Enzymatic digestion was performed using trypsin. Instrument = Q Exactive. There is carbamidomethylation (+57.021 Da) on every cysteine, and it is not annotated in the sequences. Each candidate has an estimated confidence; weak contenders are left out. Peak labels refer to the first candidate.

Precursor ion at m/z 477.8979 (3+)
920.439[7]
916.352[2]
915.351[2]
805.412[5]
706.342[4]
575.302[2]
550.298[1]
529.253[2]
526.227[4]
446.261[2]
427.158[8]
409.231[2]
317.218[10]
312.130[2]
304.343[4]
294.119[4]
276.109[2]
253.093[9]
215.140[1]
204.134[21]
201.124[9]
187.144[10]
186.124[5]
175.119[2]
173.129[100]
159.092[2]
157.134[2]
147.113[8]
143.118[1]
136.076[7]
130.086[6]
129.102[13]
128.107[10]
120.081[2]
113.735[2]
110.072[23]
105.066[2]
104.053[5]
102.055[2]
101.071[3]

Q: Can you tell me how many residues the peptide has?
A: 13 amino acid residues.

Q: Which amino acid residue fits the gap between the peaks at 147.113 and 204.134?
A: A residue mass of 57.021, that of glycine (G), matches the observed gap of 57.021.

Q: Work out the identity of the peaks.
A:
102.055: imm E
104.053: imm M
110.072: imm H
129.102: y1-H2O
130.086: y1-NH3
147.113: y1
173.129: a2
186.124: y2-H2O
201.124: b2
204.134: y2
253.093: int HD
294.119: int SSH-H2O
312.130: int SSH
317.218: y3
427.158: int SSHD
446.261: y4
529.253: y9++
575.302: y5
706.342: y6
805.412: y7
920.439: y8

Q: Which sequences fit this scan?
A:
1) SISSHDVMEELGK (confidence 99%)

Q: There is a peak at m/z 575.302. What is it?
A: m/z 575.302 = y5; the last 5 residues (EELGK), charge 1+.

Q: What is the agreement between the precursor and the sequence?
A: +0.5 ppm, based on a calculated m/z of 477.8977.

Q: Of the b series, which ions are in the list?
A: b2.